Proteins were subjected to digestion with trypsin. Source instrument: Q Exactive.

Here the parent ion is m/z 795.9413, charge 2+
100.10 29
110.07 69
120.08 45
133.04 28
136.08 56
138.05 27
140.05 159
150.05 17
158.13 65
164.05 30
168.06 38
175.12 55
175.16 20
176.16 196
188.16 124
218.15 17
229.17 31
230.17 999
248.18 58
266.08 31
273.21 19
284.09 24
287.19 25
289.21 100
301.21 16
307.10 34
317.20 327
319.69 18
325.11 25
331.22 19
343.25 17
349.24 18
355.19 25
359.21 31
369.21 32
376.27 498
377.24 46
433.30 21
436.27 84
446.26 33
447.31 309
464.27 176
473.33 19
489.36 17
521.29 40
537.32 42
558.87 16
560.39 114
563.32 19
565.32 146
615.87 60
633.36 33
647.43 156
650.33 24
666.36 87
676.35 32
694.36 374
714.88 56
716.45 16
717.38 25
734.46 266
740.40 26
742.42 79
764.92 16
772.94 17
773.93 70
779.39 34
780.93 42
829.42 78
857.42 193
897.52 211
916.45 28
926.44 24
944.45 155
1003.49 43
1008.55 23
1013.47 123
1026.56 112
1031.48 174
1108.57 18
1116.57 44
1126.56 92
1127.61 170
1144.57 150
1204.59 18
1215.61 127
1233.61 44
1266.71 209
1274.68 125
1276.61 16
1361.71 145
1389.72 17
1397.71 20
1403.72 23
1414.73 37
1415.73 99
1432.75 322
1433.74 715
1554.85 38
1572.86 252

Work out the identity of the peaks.
y1 376.27; y2 447.31; y3 560.39; y4 647.43; y5 734.46; y6 897.52; y7 1026.56; y8 1127.61; y9 1274.68; b1 317.20; b2 464.27; b3 565.32; b4 694.36; b5 857.42; b6 944.45; b7 1031.48; b8 1144.57; b9 1215.61; y5-H2O 716.45; y7-H2O 1008.55; b2-H2O 446.26; b4-H2O 676.35; b6-H2O 926.44; b7-H2O 1013.47; b8-H2O 1126.56; a1 289.21; a2 436.27; a3 537.32; a4 666.36; a5 829.42; a6 916.45; a7 1003.49; a8 1116.57; imm F 120.08; imm Y 136.08; tag ion 230.17

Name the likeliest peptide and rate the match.
1. (tmt)-SFTEYSSLAK(tmt)	near certain

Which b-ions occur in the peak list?
b1, b2, b3, b4, b5, b6, b7, b8 and b9.

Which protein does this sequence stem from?
C2H2-type domain-containing protein (NEMVEDRAFT_v1g23194, A7S8B6), residues 125 to 134.

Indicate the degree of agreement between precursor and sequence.
The m/z should be 795.9426 in theory, so the error is -1.6 ppm.

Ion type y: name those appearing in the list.
y1, y2, y3, y4, y5, y6, y7, y8 and y9.